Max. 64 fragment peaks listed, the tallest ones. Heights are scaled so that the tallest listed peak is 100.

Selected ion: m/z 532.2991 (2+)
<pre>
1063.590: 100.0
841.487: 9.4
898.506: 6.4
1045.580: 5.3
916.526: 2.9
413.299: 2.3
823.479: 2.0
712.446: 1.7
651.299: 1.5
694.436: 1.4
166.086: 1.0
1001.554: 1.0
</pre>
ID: RKKPTTEGF
Conf.: 99%
PTMs: none | Precursor error: +1.4 ppm | Intensity explained: 93% | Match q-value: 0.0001 | Source protein: Protein ENL (MLLT1, Q03111) | Location: 20-28 | Order not fixed by the main ion series: R1-K3, P4-T6
Marked peaks: 166.086 -> y1, 651.299 -> y6, 413.299 -> b3, 712.446 -> b6, 841.487 -> b7, 898.506 -> b8, 694.436 -> b6-H2O, 823.479 -> b7-H2O, 1063.590 -> prec

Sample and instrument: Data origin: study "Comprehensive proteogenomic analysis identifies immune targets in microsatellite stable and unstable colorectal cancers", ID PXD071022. This one is from Homo sapiens. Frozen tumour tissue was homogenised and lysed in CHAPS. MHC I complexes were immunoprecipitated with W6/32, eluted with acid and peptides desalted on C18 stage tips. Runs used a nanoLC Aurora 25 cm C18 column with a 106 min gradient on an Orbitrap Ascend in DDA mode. Sample conditions: material: primary tumor tissue (colon); clinical group: colorectal adenocarcinoma; extract: HLA class I peptides (W6/32 immunoprecipitation). The analysis was done without digesting the sample with a protease. Data acquired on Orbitrap Ascend.